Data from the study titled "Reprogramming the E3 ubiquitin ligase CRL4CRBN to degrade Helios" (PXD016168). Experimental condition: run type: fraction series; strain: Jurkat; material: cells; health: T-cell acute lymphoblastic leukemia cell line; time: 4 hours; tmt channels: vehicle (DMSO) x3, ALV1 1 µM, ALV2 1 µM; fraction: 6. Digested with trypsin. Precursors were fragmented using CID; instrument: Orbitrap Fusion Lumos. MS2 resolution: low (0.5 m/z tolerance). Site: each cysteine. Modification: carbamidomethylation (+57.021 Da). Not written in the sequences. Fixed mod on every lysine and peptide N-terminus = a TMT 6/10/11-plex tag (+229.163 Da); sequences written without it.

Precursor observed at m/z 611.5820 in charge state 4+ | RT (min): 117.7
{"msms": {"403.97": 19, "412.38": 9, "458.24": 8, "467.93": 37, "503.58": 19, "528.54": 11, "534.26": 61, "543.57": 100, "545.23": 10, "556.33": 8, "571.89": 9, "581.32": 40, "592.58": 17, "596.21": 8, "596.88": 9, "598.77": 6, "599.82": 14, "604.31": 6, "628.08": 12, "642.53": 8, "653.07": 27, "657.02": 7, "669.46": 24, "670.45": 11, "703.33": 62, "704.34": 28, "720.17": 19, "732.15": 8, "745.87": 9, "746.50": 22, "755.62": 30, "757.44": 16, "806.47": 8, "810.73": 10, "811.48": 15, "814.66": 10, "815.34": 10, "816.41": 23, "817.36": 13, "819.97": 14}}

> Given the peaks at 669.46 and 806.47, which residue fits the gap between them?
A residue mass of 137.06, that of histidine (H), matches the observed gap of 137.01.

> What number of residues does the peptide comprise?
A total of 20 residues.

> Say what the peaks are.
mz,ion
458.24,y4+
545.23,y5+ +S
703.33,y7+ +SA
816.41,y8+ +I
720.17,y13++
755.62,y14++ +A
556.33,b3+ +NVL
669.46,b4+ +L
806.47,b5+ +H
403.97,b5++
467.93,b6++ +Q
503.58,b7++ +A
653.07,b10++ +GEI
745.87,b11++ +W
814.66,b12++ +H
543.57,b12+++
581.32,b13+++ +I
670.45,b4+ isotope
704.34,y7+ isotope
817.36,y8+ isotope

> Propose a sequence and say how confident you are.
{"NVLLHQAGEIWHISASPADR": 0.99}

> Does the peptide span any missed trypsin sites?
Count: 0.